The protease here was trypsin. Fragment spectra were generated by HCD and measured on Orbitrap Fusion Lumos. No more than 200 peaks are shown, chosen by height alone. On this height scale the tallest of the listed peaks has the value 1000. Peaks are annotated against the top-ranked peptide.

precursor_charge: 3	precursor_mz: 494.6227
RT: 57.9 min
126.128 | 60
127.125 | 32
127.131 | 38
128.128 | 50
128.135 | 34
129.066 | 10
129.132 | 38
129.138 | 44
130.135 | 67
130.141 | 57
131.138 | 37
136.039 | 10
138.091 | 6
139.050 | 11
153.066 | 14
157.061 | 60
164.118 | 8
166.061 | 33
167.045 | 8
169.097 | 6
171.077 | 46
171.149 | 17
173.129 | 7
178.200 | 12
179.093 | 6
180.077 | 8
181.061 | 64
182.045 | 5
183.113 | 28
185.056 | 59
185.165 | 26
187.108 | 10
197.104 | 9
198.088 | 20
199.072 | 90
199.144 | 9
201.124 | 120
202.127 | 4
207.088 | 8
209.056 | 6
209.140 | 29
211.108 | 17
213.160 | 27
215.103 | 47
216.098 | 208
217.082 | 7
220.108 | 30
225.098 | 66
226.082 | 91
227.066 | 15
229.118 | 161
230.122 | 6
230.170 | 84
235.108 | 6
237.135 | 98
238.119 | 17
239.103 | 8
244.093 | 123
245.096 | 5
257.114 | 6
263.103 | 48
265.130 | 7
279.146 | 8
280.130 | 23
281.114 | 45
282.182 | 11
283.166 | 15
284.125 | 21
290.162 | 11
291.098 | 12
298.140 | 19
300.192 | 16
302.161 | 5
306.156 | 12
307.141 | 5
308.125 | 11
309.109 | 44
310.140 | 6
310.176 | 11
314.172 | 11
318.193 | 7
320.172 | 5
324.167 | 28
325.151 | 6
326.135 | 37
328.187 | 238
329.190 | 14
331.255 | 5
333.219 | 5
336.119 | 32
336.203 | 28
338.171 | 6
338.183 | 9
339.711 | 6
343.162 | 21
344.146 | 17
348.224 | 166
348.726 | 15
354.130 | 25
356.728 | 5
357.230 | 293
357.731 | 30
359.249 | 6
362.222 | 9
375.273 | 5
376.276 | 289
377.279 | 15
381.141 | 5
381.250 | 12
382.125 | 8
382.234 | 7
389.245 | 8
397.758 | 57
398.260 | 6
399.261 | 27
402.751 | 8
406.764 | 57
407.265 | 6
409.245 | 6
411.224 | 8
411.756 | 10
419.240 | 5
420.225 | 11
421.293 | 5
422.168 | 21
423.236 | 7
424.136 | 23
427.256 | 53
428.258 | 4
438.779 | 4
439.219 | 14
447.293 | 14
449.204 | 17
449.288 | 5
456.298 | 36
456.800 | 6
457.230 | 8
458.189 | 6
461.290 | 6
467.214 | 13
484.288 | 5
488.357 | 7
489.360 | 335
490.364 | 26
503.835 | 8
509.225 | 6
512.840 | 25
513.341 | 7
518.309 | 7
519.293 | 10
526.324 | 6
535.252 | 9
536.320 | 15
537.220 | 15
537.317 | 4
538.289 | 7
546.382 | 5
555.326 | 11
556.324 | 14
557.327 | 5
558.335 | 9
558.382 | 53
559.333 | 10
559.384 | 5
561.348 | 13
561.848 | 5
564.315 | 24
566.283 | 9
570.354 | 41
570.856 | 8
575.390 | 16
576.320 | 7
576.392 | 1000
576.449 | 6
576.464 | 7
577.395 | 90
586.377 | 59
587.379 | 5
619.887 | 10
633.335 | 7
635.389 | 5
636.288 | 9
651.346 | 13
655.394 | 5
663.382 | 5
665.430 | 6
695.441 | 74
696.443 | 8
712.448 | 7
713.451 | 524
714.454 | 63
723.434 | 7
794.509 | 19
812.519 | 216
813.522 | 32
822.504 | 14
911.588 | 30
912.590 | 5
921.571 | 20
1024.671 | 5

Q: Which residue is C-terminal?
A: Lysine, symbol K.

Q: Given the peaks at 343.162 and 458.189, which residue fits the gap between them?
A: The observed gap, 115.027, agrees with the residue mass of aspartate (D), 115.027.

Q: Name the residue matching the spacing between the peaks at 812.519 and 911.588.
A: The residue mass of valine (V) is 99.068, which matches the gap of 99.069.

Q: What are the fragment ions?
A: {"376.276": "y1", "489.360": "y2", "576.392": "y3", "713.451": "y4", "357.230": "y4++", "812.519": "y5", "406.764": "y5++", "911.588": "y6", "456.298": "y6++", "1024.671": "y7", "512.840": "y7++", "570.354": "y8++", "619.887": "y9++", "244.093": "b2", "343.162": "b3", "458.189": "b4", "359.249": "y1-NH3", "558.382": "y3-H2O", "695.441": "y4-H2O", "348.224": "y4-H2O++", "794.509": "y5-H2O", "397.758": "y5-H2O++", "447.293": "y6-H2O++", "503.835": "y7-H2O++", "561.348": "y8-H2O++", "226.082": "b2-H2O", "227.066": "b2-NH3", "325.151": "b3-H2O", "326.135": "b3-NH3", "216.098": "a2", "171.149": "internal VV-CO", "173.129": "internal SL-CO", "183.113": "internal SL-H2O", "185.165": "internal LV-CO", "187.108": "internal VD-CO", "197.104": "internal HS-CO", "199.144": "internal VV", "201.124": "internal SL", "207.088": "internal HS-H2O", "209.140": "internal VH-CO", "211.108": "internal EV-H2O", "213.160": "internal LV", "215.103": "internal VD", "225.098": "internal HS", "229.118": "internal EV", "237.135": "internal VH", "306.156": "internal VHS-H2O", "320.172": "internal HSL-H2O", "324.167": "internal VHS", "328.187": "internal VDL", "336.203": "internal VVH", "338.183": "internal HSL", "344.146": "internal EVD", "423.236": "internal VVHS", "427.256": "internal VDLV", "449.288": "internal LVVH", "457.230": "internal EVDL", "230.170": "cleaved tag", "126.128": "reporter", "127.125": "reporter", "127.131": "reporter", "128.128": "reporter", "128.135": "reporter", "129.132": "reporter", "129.138": "reporter", "130.135": "reporter", "130.141": "reporter", "131.138": "reporter", "202.127": "internal SL M+1", "230.122": "internal EV M+1", "245.096": "b2 M+1", "329.190": "internal VDL M+1", "348.726": "y4-H2O++ M+1", "357.731": "y4++ M+1", "377.279": "y1 M+1", "398.260": "y5-H2O++ M+1", "407.265": "y5++ M+1", "428.258": "internal VDLV M+1", "456.800": "y6++ M+1", "490.364": "y2 M+1", "513.341": "y7++ M+1", "559.384": "y3-H2O M+1", "561.848": "y8-H2O++ M+1", "570.856": "y8++ M+1", "577.395": "y3 M+1", "696.443": "y4-H2O M+1", "714.454": "y4 M+1", "813.522": "y5 M+1", "912.590": "y6 M+1"}

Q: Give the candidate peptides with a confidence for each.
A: NEVDLVVHSLK[TMT6plex]
Estimated confidence: 99%
Not ruled out: n/a

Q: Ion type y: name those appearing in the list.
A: y1, y2, y3, y4, y5, y6, y7, y8 and y9.

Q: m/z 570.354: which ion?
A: The annotation at m/z 570.354 is y8++, which stands for the last 8 residues (DLVVHSLK), charge 2+.

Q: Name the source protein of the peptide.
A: Porphobilinogen deaminase (Hmbs, P22907), residues 88 to 98.

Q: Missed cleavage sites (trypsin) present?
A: No missed sites.